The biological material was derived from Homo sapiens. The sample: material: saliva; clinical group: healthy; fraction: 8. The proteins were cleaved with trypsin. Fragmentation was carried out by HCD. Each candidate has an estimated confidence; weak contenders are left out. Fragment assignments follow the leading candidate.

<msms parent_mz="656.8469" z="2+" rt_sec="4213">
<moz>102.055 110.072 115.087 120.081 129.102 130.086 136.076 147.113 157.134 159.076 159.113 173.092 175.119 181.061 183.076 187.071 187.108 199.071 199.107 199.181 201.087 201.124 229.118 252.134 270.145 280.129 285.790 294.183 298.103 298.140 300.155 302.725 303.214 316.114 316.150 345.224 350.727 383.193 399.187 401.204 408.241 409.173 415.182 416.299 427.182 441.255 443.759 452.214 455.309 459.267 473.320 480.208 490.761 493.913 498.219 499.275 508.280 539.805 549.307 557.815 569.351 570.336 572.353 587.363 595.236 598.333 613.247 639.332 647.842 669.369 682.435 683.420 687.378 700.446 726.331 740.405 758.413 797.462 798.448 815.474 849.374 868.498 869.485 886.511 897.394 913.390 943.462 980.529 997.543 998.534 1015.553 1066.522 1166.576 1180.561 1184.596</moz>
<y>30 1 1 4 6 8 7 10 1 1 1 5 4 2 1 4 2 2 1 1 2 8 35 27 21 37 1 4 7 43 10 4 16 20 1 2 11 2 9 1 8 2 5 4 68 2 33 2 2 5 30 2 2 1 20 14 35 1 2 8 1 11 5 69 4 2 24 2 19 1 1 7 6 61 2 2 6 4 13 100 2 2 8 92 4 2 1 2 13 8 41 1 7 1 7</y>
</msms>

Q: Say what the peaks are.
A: y1 +K = 147.113, y2 +R = 303.214, y3 +L = 416.299, y4 +G = 473.320, y5 +N = 587.363, y6 +I = 700.446, y6++ = 350.727, y7 +D = 815.474, y7++ = 408.241, y8 +A = 886.511, y8++ = 443.759, y9 +E = 1015.553, y9++ = 508.280, y10++ +V = 557.815, b2 +[-17.0265]-QS = 199.071, b3 +V = 298.140, b4 +E = 427.182, b5 +A = 498.219, b6 +D = 613.247, b7 +I = 726.331, b9 +NG = 897.394, b11 +LR = 1166.576, y1-H2O = 129.102, y1-NH3 = 130.086, y4-H2O = 455.309, y5-NH3 = 570.336, y6-NH3 = 683.420, y7-H2O = 797.462, y7-NH3 = 798.448, y8-H2O = 868.498, y8-NH3 = 869.485, y9-H2O = 997.543, y9-NH3 = 998.534, y9-H2O++ = 499.275, y10-NH3++ = 549.307, b2-H2O = 181.061, b3-H2O = 280.129, b4-H2O = 409.173, b5-H2O = 480.208, b6-H2O = 595.236, a3 = 270.145, a4 = 399.187, prec-H2O++ = 647.842, internal-AD-CO = 159.076, internal-SV-CO = 159.113, internal-EA-CO = 173.092, internal-EA-H2O = 183.076, internal-AD = 187.071, internal-SV = 187.108, internal-EA = 201.087, internal-VE-CO = 201.124, internal-VE = 229.118, internal-EAD-H2O = 298.103, internal-VEA = 300.155, internal-EAD = 316.114, internal-SVE = 316.150, internal-VEAD = 415.182, internal-NGLR = 441.255, imm E = 102.055

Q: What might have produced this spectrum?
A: [-17.0265]-QSVEADINGLRK (prob. 99%)

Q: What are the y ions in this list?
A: y1, y2, y3, y4, y5, y6, y7, y8, y9 and y10.

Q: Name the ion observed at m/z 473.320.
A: Identity of m/z 473.320: y4 - the last 4 residues (GLRK), charge 1+.